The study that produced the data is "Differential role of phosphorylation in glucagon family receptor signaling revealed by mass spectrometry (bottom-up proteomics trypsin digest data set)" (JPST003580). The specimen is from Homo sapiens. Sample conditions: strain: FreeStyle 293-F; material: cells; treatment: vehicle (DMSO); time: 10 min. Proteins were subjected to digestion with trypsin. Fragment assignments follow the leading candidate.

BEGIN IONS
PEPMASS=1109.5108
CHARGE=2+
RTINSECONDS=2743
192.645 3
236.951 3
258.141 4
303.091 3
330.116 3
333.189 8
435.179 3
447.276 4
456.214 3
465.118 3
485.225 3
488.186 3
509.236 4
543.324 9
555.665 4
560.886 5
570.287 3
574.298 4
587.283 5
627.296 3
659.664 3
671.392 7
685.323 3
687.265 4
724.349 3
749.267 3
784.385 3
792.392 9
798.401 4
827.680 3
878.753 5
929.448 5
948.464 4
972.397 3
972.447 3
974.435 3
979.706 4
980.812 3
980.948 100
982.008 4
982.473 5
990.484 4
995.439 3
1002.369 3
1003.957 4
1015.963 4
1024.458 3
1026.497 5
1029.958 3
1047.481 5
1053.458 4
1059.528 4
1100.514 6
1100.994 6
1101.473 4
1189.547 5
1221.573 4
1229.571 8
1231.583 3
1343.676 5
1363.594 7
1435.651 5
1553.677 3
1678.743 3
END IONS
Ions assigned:
980.95  y19(2+)
792.39  y7
1363.59  y12
1100.99  precursor-17(2+)
1100.51  precursor-18(2+)
1189.55  y10
1026.50  y9
258.14  b2
1015.96  y20-17(2+)
972.45  y19-17(2+)
1024.46  y20(2+)
784.39  b8
Ranking:
* [+57.0215]-LSPPSSSAASSYSFSDLNSTR [40%]
Measured neutral mass: 2217.007 Da